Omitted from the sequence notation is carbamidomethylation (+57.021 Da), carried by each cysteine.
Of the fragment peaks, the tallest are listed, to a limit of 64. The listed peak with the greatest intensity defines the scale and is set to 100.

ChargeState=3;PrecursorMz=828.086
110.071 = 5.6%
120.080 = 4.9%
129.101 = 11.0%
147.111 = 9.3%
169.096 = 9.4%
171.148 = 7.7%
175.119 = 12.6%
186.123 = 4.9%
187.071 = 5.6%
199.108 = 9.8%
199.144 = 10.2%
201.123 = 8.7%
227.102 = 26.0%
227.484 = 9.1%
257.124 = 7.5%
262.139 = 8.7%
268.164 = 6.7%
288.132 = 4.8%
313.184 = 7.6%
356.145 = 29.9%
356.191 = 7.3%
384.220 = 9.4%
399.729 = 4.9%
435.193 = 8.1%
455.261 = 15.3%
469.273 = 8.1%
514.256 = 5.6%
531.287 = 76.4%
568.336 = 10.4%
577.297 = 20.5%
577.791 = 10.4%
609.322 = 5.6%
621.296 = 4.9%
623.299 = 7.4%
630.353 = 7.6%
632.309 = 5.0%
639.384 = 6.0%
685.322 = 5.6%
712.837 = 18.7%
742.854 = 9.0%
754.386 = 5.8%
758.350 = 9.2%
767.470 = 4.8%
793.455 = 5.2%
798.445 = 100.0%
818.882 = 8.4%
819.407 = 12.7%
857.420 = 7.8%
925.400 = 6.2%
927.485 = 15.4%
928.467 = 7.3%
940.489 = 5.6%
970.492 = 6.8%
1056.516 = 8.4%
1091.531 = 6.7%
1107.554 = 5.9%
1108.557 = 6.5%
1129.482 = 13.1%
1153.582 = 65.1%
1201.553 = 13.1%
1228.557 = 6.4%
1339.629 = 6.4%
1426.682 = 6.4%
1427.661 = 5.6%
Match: VVNAAIATASSASGEPEEPAVPSATR - 0.99
Modified residues: none | Molecular formula: C104H172N30O40 | Monoisotopic mass: 2481.2347 Da | Explained intensity: 65% | Taxon: Bos taurus | Neutral mass: 2481.236 Da | Residues whose order the peaks leave open: T8-A12, G14-E15, P19-A20, P22-T25
Assignments:
- 175.119: y1
- 531.287: y5
- 630.353: y6
- 798.445: y8
- 399.729: y8 2+
- 927.485: y9
- 1056.516: y10
- 1153.582: y11
- 577.297: y11 2+
- 1339.629: y13
- 1426.682: y14
- 199.144: b2
- 313.184: b3
- 384.220: b4
- 455.261: b5
- 568.336: b6
- 639.384: b7
- 514.256: y5-NH3
- 793.455: b9-H2O
- 171.148: a2
- 169.096: PA internal
- 187.071: GE internal
- 199.108: EP-CO internal
- 227.102: EP internal
- 257.124: NAA internal
- 268.164: PAV internal
- 356.145: EPE internal
- 356.191: VNAA internal
- 623.299: PEEPAV internal

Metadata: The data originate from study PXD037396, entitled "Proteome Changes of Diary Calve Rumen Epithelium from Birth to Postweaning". Origin (species): Bos taurus. Recorded for this sample: strain: Holstein; material: rumen epithelium. Digestion was done with trypsin. Which instrument and fragmentation? Q Exactive HF and HCD.